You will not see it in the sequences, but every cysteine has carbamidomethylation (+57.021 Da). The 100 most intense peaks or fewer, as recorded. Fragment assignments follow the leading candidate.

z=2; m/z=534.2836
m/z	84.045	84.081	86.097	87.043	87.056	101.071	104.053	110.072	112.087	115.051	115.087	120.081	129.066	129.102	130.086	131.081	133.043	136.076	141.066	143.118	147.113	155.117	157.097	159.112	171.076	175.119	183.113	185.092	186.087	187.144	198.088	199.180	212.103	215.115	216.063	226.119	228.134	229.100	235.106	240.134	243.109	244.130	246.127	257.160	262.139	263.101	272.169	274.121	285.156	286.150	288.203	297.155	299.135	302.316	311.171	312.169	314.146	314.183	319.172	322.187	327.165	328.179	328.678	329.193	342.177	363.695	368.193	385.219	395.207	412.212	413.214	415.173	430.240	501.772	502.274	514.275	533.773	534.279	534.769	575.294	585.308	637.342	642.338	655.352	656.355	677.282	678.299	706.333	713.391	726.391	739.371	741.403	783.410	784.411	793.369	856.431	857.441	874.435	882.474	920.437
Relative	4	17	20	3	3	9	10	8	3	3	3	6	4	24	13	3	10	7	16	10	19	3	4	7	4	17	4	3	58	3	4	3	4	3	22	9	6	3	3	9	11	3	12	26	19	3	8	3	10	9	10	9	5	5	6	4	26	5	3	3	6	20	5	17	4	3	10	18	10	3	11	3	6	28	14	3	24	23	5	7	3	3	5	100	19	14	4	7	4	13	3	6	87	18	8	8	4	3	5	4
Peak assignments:
y1 +R 175.119
y3 +PG 329.193
y4 +T 430.240
y6 +PQ 655.352
y6++ 328.179
y7 +A 726.391
y7++ 363.695
y8 +G 783.410
y9 +V 882.474
b2 +GG 115.051
b3 +A 186.087
b4 +V 285.156
b5 +G 342.177
b6 +A 413.214
b9 +PQT 739.371
y2-NH3 215.115
y3-NH3 312.169
y6-H2O 637.342
y6-H2O++ 319.172
b6-H2O 395.207
a2 87.056
a4 257.160
a5 314.183
a6 385.219
p++ 534.279
internal GAP 226.119
internal GAV 228.134
internal APQ 297.155
internal PQT 327.165
Imm-Q-NH3 84.045
Imm-Q 101.071
Imm-R-NH3 112.087
y6++ isotope 328.678
y6 isotope 656.355
y8 isotope 784.411
Candidates, best first:
* GGAVGAPQTPGR | very high
Modifications: none
Chemical formula: C44H74N16O15
Mass error: +0.6 ppm
Explained intensity: 50%
Backbone bonds with an ion: 8 of 11
Protein match: Chromosome Segregation Family protein (QR46_2645, A0A132NTF7)
Protein positions: 270-281
Stretches of unproven order: P7-Q8, P10-G11

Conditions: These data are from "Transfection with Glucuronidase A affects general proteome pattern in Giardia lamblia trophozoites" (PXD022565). The biological source of the sample is Giardia duodenalis assemblage B. Sample conditions: strain: WBC6; material: trophozoites; genotype: wild type (untransfected); medium: modified TYI-S-33. The digest was prepared with trypsin. Peptides were fragmented with HCD and the spectra were recorded on Q Exactive HF.